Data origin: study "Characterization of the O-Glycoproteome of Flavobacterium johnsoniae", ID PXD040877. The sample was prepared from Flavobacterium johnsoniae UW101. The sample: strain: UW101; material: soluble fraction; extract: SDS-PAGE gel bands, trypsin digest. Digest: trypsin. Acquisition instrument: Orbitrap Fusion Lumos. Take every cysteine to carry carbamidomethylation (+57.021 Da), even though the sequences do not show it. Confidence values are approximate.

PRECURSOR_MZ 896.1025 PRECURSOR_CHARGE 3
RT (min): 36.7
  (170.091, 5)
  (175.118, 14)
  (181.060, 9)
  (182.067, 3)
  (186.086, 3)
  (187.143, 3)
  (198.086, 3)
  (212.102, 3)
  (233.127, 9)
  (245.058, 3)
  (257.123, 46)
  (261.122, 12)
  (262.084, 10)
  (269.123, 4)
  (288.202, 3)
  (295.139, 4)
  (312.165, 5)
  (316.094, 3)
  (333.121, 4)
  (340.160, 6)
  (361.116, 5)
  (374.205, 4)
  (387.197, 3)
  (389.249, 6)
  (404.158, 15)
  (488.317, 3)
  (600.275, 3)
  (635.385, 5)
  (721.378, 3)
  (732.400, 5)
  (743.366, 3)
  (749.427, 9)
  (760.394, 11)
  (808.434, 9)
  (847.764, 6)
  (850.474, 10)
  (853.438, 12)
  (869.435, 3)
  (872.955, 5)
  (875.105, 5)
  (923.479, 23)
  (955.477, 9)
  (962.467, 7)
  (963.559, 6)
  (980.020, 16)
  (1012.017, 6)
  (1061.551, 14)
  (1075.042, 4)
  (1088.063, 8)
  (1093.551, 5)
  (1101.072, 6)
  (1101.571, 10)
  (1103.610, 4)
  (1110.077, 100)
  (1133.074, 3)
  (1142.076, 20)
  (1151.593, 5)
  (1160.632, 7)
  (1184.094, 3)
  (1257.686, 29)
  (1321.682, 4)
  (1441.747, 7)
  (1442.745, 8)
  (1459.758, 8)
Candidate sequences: {"AANM[Oxidation]PYITERWPGGM[Dioxidation]LTNFVTIR": "toss-up, 55%", "AANM[Oxidation]PYITERW[Dioxidation]PGGMLTNFVTIR": "long shot, 30%"}
Source protein: Small ribosomal subunit protein uS2 (rpsB, A5FJG9) | Organism: Flavobacterium johnsoniae | Precursor neutral mass: 2685.286 Da
Ion assignments (best match):
* 175.12 = y1
* 212.10 = int. PGG
* 257.12 = b3
* 288.20 = y2
* 333.12 = int. ANM[Oxidation]
* 340.16 = b4-CH4SO
* 374.21 = int. PYI
* 387.20 = int. TER
* 389.25 = y3
* 404.16 = b4
* 488.32 = y4
* 600.28 = b6-CH4SO
* 635.39 = y5
* 732.40 = y6-NH3
* 749.43 = y6
* 760.39 = int. PYITER
* 850.47 = y7
* 955.48 = y16 2+
* 963.56 = y8
* 1012.02 = y17 2+
* 1093.55 = y18 2+
* 1133.07 = y19-H2O 2+
* 1142.08 = y19 2+